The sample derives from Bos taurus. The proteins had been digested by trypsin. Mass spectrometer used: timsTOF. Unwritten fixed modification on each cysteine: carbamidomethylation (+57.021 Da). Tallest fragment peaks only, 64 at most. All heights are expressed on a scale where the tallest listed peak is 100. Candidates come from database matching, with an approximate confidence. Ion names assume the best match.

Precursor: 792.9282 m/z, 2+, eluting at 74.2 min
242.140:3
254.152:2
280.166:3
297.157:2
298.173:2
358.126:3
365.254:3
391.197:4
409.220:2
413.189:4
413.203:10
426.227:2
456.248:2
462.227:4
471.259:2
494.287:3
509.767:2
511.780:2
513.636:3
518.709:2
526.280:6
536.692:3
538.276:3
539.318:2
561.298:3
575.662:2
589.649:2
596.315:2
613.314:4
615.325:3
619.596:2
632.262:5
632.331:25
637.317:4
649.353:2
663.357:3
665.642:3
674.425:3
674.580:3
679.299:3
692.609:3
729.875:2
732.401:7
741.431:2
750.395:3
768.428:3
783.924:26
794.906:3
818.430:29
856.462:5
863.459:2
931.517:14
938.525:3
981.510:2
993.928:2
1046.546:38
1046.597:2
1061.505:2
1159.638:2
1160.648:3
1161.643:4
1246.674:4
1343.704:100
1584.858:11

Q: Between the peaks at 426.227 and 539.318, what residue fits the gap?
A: Gap of 113.091 observed, consistent with residue mass 113.084 for leucine or isoleucine (L/I).

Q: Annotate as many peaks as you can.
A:
* 391.20 = y3
* 462.23 = y4
* 561.30 = y5
* 632.33 = y6
* 818.43 = y8
* 931.52 = y9
* 1046.55 = y10
* 1159.64 = y11
* 1246.67 = y12
* 1343.70 = y13
* 426.23 = b4
* 539.32 = b5
* 615.33 = y12-NH3^2
* 663.36 = y13-H2O^2
* 637.32 = b6-NH3
* 750.40 = b7-NH3
* 783.92 = precursor-H2O^2
* 1584.86 = precursor
* 280.17 = internal LPS-H2O
* 298.17 = internal LPS
* 413.20 = internal PSID
* 613.31 = internal PSIDIS

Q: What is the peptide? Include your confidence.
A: QLPSIDISVAVATDR (0.99)

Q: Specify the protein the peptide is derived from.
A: Pyruvate dehydrogenase protein X component (PDHX, P22439), residues 357 to 371.